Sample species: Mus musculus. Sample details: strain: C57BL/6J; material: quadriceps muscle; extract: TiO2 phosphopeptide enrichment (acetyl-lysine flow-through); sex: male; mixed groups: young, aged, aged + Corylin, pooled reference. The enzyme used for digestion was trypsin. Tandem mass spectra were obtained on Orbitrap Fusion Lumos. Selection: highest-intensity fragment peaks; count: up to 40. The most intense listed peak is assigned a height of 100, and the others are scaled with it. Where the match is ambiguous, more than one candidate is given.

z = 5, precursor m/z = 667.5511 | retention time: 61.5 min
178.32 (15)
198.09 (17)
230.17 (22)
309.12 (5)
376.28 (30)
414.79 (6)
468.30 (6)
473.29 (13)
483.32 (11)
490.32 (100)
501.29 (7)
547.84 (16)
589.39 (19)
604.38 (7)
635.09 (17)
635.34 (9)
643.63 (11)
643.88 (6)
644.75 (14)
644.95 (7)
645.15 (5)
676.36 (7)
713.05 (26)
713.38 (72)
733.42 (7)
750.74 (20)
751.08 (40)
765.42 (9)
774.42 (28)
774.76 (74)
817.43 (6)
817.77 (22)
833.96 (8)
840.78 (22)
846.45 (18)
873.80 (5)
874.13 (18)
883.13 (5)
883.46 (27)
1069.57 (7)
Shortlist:
* [TMT6plex]-K[TMT6plex]IQHELEEAEERADIAES[Phospho]QVNK[TMT6plex] - 0.50
* [TMT6plex]-K[TMT6plex]LQHELEEAEERADIAES[Phospho]QVNK[TMT6plex] - 0.50
Matched peaks, assuming the first: 230.17 (cleaved tag), 376.28 (y1), 414.79 (b3++), 473.29 (y2-NH3), 483.32 (b4++), 490.32 (y2), 547.84 (b5++), 589.39 (y3), 604.38 (b6++), 713.05 (b14+++), 733.42 (b8++), 750.74 (b15+++), 751.08 (b15+++ M+1), 774.42 (b16+++), 774.76 (b16+++ M+1), 817.43 (b17+++)